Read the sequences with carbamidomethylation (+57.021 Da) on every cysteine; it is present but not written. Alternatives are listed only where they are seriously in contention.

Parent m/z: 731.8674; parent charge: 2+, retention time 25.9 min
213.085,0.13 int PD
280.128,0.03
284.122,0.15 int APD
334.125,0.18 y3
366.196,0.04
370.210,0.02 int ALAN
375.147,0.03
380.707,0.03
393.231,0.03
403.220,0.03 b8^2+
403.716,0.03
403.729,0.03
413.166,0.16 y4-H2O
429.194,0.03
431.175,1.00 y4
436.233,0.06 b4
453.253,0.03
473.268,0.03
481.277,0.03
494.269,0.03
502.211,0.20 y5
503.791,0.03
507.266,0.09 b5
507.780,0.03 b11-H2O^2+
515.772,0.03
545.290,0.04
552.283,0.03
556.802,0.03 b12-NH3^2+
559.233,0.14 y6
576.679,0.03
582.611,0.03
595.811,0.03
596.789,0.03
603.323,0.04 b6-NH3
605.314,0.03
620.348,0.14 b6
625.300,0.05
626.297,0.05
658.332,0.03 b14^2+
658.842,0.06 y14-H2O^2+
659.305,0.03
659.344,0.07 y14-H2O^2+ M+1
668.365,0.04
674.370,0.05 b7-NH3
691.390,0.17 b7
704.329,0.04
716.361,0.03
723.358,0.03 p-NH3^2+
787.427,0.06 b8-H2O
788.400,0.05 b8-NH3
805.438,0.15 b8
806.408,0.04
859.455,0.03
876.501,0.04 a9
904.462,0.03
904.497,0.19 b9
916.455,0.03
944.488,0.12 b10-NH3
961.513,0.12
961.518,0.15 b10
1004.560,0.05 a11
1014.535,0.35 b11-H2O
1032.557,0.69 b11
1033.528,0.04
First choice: QVHAALANVGAPDAE (prob. 99%)
Formula: C62H99N19O22
Error: -0.7 ppm
Cleavages seen: 10 of 14
Protein's organism: Caulobacter vibrioides
Precursor neutral mass: 1461.720 Da
Specificity: one end was not made by the enzyme
Stretches of unproven order: Q1-A4, D13-A14

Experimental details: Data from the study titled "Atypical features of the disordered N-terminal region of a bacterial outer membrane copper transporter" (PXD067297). The sample material stems from Caulobacter vibrioides NA1000. Experimental condition: strain: NA1000; medium: PYE. Cleaved with trypsin. MS instrument: timsTOF Pro.